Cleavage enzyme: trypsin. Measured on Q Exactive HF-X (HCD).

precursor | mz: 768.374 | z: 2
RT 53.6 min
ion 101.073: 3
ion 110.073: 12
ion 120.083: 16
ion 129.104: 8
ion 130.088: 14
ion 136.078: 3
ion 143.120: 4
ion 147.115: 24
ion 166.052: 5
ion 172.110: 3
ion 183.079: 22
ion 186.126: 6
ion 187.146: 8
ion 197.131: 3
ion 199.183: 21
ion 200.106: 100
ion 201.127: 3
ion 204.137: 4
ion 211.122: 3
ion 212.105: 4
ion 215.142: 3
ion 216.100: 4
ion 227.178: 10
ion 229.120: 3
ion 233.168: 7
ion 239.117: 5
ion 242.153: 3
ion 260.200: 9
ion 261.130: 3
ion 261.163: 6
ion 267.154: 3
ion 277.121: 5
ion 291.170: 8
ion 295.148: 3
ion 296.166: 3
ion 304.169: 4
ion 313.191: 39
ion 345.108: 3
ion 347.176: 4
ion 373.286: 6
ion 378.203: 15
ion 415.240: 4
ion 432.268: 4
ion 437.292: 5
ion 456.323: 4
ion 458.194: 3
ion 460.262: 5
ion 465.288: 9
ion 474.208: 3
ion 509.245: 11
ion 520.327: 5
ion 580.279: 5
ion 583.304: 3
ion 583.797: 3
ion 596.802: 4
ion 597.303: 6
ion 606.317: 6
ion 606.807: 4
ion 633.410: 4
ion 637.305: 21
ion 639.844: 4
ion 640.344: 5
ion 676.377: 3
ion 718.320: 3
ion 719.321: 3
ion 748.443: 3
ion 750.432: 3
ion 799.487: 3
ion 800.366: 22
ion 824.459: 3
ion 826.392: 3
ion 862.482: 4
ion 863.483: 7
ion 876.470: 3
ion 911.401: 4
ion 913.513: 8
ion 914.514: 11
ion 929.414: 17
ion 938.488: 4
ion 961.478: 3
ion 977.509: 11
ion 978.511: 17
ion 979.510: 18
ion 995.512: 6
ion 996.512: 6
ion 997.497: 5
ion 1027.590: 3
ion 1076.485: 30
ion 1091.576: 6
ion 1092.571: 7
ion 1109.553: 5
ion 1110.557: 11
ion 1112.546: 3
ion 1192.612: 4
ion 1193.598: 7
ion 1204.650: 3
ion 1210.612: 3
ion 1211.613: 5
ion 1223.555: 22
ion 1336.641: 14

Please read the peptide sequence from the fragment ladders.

Neutral precursor mass: 1534.733 Da, from m/z 768.374 at charge 2+.

Beginning at water plus a proton (19.018), read the y ions from the C-terminus:
y1 147.115: +128.097 = K
y2 204.137: +57.022 = G
y3 291.170: +87.033 = S
y4 378.203: +87.033 = S
y5 509.245: +131.042 = M
y6 580.279: +71.034 = A
y7 637.305: +57.026 = G
y8 800.366: +163.061 = Y
y9 929.414: +129.048 = E
y10 1076.485: +147.071 = F
y11 1223.555: +147.070 = F
y12 1336.641: +113.086 = L/I
End of the y ladder to MH+: 199.10 = a gap that could be A + Q

Here is the b series, read from the N-terminus and starting from a proton (1.007):
b2 200.106: +199.099 = a gap that could be A + Q
b3 313.191: +113.085 = L/I
b4 460.262: +147.071 = F

Partial sequence: [199.099]LFFEYGAMSSGK. Read L as L or I.

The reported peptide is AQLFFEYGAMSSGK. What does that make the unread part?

The gap of 199.099 is AQ, calculated 199.096.
Peptide mass: 1534.713 Da (calculated).

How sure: very strong
Assigned peaks:
* 101.073 = immonium Q
* 120.083 = immonium F
* 129.104 = y1-H2O
* 130.088 = y1-NH3
* 136.078 = immonium Y
* 147.115 = y1
* 172.110 = a2
* 183.079 = b2-NH3
* 186.126 = y2-H2O
* 200.106 = b2
* 204.137 = y2
* 233.168 = int(LF-CO)
* 242.153 = int(QL)
* 261.163 = int(LF)
* 267.154 = int(FF-CO)
* 277.121 = int(FE)
* 291.170 = y3
* 295.148 = int(FF)
* 296.166 = b3-NH3
* 313.191 = b3
* 378.203 = y4
* 432.268 = a4
* 460.262 = b4
* 509.245 = y5
* 580.279 = y6
* 637.305 = y7
* 800.366 = y8
* 911.401 = y9-H2O
* 929.414 = y9
* 1076.485 = y10
* 1223.555 = y11
* 1336.641 = y12
Probably co-isolated: IITHPNFNGNTLDNDIM(ox)LIK, 3+, precursor 767.07. Ions: b2 227.178, y2 260.200, y3 373.286, b4 465.288, y4 520.327, y5 633.410, y7 862.482, y8 977.509